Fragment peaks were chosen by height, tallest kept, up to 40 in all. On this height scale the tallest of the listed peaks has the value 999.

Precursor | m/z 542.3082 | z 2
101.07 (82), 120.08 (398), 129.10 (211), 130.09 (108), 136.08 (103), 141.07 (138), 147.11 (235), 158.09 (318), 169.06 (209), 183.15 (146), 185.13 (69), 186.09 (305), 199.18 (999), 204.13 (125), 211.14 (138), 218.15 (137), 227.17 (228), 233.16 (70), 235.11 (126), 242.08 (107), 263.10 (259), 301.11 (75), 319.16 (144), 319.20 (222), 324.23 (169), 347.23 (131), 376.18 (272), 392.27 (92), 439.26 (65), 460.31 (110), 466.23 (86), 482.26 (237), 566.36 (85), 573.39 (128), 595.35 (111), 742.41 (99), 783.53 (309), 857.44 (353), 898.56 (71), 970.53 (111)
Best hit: IIDFIYTAK - confident
Modifications: none
Elemental formula: C53H82N10O14
Theoretical neutral mass: 1082.6012 Da
Precursor error: +0.6 ppm
Bond coverage: 8 of 8
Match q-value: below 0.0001
Neutral mass: 1082.602 Da
Order not shown by the fragments: none
Ion assignments:
101.07 82 n/a
120.08 398 immonium F
129.10 211 y1-H2O
130.09 108 y1-NH3
136.08 103 immonium Y
141.07 138 n/a
147.11 235 y1
158.09 318 n/a
169.06 209 n/a
183.15 146 n/a
185.13 69 n/a
186.09 305 n/a
199.18 999 a2
204.13 125 n/a
211.14 138 n/a
218.15 137 y2
227.17 228 b2
233.16 70 n/a
235.11 126 internal DF-CO
242.08 107 n/a
263.10 259 internal DF
301.11 75 n/a
319.16 144 n/a
319.20 222 y3
324.23 169 n/a
347.23 131 n/a
376.18 272 internal IDF
392.27 92 n/a
439.26 65 n/a
460.31 110 n/a
466.23 86 n/a
482.26 237 y4
566.36 85 n/a
573.39 128 n/a
595.35 111 y5
742.41 99 y6
783.53 309 n/a
857.44 353 y7
898.56 71 n/a
970.53 111 y8

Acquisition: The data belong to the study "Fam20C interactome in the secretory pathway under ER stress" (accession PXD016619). The biological material was derived from Homo sapiens. Sample details: strain: HepG2; material: cells; genotype: FLAG-tagged Fam20C overexpression; extract: anti-FLAG immunoprecipitation, in-gel digest. Digestion of the proteins employed trypsin. Tandem mass spectra were obtained on Q Exactive by means of HCD fragmentation.